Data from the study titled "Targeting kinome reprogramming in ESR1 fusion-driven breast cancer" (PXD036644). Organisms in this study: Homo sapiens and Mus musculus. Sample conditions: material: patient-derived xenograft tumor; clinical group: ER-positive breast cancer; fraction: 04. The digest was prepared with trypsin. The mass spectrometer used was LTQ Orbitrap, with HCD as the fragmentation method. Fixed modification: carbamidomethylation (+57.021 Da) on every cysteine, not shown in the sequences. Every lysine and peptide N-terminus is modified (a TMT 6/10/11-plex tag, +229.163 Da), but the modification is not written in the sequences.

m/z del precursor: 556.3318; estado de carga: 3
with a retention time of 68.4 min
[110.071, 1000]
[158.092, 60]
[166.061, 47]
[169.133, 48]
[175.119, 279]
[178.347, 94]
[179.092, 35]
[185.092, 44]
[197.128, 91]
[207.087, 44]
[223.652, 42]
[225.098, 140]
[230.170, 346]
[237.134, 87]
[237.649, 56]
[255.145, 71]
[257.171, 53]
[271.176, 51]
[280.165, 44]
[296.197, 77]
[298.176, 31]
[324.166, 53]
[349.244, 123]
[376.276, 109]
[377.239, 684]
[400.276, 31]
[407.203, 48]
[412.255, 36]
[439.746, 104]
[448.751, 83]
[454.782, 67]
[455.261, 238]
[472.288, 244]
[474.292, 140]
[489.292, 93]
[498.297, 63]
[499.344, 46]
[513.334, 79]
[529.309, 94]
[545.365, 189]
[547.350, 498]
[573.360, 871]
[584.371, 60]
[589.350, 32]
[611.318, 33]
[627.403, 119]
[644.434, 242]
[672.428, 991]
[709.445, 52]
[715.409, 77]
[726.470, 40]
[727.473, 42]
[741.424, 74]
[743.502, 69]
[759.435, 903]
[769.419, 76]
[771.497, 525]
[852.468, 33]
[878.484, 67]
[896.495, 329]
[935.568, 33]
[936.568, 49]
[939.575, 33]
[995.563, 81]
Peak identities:
y1 +R	175.12
y4 +PSL	472.29
y7 +SVT	759.44
y8 +H	896.50
y8^2	448.75
y9 +V	995.56
b1 +F	377.24
b2 +P	474.29
b3 +V	573.36
b4 +V	672.43
b5 +V	771.50
b6^2 +H	454.78
b7^2 +S	498.30
y1-NH3	158.09
y2-NH3	271.18
y4-NH3	455.26
y7-H2O	741.42
y8-H2O	878.48
y8-H2O^2	439.75
b7-H2O^2	489.29
b9-H2O^2	589.35
a1	349.24
a3	545.37
a4	644.43
a5	743.50
int. PV-CO	169.13
int. PS	185.09
int. PV	197.13
int. HS-H2O	207.09
int. HS	225.10
int. VH	237.13
int. VTP-H2O	280.17
int. PVV	296.20
int. VTP	298.18
int. VHS	324.17
immonium H	110.07
whole tag	230.17
Peptide matches: {"FPVVVHSVTPSLR": "very strong, 99%"}
Mods: only the fixed ones
Elemental formula: C75[13C]4H128N19[15N]O19
Theoretical neutral mass: 1665.9769 Da
Precursor mass error: -2.0 ppm
Explained intensity: 81%
Observed mass: 1665.974 Da
Order not shown by the fragments: V8-T9, P10-L12